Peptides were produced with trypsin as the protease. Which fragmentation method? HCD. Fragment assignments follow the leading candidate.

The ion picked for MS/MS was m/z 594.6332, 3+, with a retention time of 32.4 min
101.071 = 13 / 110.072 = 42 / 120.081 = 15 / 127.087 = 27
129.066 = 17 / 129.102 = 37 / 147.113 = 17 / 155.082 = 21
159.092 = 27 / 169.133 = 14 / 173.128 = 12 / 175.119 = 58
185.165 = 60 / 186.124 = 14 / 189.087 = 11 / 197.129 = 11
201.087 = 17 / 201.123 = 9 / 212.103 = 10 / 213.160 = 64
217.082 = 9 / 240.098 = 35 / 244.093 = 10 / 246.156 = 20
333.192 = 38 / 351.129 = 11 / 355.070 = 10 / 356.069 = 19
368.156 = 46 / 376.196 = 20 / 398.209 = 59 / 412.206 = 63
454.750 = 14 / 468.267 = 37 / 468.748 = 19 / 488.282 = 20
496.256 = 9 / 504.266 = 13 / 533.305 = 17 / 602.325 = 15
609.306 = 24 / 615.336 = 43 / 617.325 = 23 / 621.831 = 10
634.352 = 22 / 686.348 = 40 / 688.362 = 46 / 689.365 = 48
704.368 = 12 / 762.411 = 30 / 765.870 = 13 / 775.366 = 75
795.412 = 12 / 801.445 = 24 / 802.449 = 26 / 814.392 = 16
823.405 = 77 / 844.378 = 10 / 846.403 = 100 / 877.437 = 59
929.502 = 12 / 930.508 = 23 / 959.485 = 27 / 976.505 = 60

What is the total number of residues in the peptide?
The peptide is 15 residues long.

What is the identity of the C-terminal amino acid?
Arginine, symbol R.

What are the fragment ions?
175.12: y1 +R | 468.27: y4 +GHV | 615.34: y5 +F | 775.37: y6 +C[Carbamidomethyl] | 846.40: y7 +A | 959.49: y8 +L | 686.35: b6 | 823.41: b7 +H | 412.21: b7++ | 468.75: b8++ +L | 504.27: b9++ +A | 795.41: a7 | 110.07: H immonium | 120.08: F immonium

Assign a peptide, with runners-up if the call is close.
TGLREEHLAC[Carbamidomethyl]FGHVR, 0.99
Likely also present: EQQLAEIEAR, 2+, precursor 593.81. Ions: 246.16: y2 | 488.28: y4 | 617.33: y5 | 688.36: y6 | 801.45: y7 | 929.50: y8